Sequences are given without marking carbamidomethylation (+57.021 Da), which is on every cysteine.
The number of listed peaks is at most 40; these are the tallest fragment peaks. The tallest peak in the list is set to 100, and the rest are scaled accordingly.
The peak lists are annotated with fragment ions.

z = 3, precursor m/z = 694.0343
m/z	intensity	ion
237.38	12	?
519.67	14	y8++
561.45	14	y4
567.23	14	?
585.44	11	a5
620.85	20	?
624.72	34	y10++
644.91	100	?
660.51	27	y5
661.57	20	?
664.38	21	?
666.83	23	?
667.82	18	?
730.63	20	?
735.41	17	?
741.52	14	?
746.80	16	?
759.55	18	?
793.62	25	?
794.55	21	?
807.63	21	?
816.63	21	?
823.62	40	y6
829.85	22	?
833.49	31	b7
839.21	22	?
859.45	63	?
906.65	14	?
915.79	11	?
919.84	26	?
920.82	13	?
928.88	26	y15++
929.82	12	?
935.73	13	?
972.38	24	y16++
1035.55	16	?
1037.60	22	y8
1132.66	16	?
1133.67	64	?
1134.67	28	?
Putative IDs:
* HSQFIGYPITLYVEKER | 90%
PTMs: none | Intensity explained: 25% | Backbone bonds with an ion: 7 of 16 | Species: Gallus gallus

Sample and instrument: Species of origin: Gallus gallus. Protease: trypsin. Spectra were acquired on LTQ Orbitrap Velos. Fragment masses are of low resolution, good to about 0.5 m/z.